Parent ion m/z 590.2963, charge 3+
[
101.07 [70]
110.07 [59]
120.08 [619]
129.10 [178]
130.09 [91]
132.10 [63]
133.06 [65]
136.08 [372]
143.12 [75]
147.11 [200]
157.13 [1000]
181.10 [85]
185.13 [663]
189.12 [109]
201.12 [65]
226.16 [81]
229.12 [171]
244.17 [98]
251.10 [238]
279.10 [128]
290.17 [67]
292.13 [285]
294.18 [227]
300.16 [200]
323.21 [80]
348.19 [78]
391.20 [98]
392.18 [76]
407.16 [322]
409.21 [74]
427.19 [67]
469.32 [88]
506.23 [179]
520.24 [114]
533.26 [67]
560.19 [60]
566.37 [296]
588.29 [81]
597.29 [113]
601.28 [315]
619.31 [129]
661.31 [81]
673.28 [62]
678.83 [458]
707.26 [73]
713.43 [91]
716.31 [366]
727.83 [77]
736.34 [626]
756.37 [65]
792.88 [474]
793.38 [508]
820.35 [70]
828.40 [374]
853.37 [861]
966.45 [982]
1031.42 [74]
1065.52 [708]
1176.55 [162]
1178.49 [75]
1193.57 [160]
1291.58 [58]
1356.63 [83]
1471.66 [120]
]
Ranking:
- LAIDYQVLHDC(+57.02)FFK: 0.99
Mods: carbamidomethylation on C11
Formula: C83H121N19O22S
Precursor error: +0.9 ppm
Intensity explained: 86%
Bond coverage: 12 of 13
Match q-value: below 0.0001
From protein: PSP protein (TGME49_314740, S8G2M6)
Taxon: Toxoplasma gondii
Precursor neutral mass: 1767.867 Da
Order taken from the database: C11-F12
Fragment ions:
a2 157.13
y7 966.45
y6 853.37
y8 1065.52
b2 185.13
y11 2+ 736.34
imm(F) 120.08
y12 2+ isotope 793.38
y12 2+ 792.88
y10 2+ 678.83
y13 2+ 828.40
imm(Y) 136.08
y5 716.31
int. DYQ 407.16
y4 601.28
int. YQ 292.13
int. DY-CO 251.10
y2 294.18
y1 147.11
int. AID 300.16
int. DYQV 506.23
y1-H2O 129.10
int. ID 229.12
y9-NH3 1176.55
y9 1193.57
int. DY 279.10
y11 1471.66
int. IDYQ 520.24
y9 2+ 597.29
int. YQV 391.20
y1-NH3 130.09
y10 1356.63
y9-H2O 2+ 588.29
y11-NH3 2+ 727.83
int. IDY 392.18
imm(Q) 101.07
y6 2+ 427.19
y8 2+ 533.26
int. ID-CO 201.12
int. HDC(+57.02)F 560.19
imm(H) 110.07

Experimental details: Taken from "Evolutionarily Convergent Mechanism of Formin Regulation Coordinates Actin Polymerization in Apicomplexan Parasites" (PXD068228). The sample was obtained from Toxoplasma gondii ME49. Recorded for this sample: strain: ME49; extract: in-gel tryptic digest. Proteins were proteolysed with trypsin. Recorded on Orbitrap Eclipse.